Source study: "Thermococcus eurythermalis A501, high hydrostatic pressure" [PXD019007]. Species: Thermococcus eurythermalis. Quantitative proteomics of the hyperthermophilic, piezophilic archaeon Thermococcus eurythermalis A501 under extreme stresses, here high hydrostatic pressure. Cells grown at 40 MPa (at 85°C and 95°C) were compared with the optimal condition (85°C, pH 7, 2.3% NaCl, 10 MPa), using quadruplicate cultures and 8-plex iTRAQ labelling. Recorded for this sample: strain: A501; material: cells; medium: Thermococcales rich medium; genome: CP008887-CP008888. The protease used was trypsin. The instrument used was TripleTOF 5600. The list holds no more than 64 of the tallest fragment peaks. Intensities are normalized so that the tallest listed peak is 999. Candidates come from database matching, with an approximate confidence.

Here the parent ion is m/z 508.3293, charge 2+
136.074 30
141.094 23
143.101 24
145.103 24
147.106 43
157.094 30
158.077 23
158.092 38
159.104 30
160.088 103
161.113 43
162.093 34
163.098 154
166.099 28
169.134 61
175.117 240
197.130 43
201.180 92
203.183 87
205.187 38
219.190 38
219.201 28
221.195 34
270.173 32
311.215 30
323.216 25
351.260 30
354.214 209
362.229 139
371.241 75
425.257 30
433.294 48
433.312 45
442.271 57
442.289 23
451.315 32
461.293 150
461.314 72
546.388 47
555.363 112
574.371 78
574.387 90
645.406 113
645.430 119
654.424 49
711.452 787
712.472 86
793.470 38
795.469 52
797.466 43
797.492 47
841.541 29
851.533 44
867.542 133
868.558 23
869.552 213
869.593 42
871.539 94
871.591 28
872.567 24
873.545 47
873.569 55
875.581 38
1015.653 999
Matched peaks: [(175.117, "y1 +R"), (371.241, "y3 +PV"), (442.271, "y4 +A"), (555.363, "y5 +I"), (654.424, "y6 +V"), (362.229, "b1 +(itraq8)-G"), (461.293, "b2 +V"), (574.387, "b3 +I"), (645.430, "b4 +A"), (841.541, "b6 +PV"), (158.092, "y1-NH3"), (354.214, "y3-NH3"), (425.257, "y4-NH3"), (433.312, "a2"), (546.388, "a3"), (1015.653, "prec")]
Leading candidate: (itraq8)-GVIAPVR, probability 98%
Mods: an iTRAQ 8-plex tag on the N-terminus
Calculated mass: 1014.6493 Da
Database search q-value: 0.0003
Organism: Thermococcus eurythermalis
Neutral mass: 1014.644 Da
Stretches of unproven order: P5-V6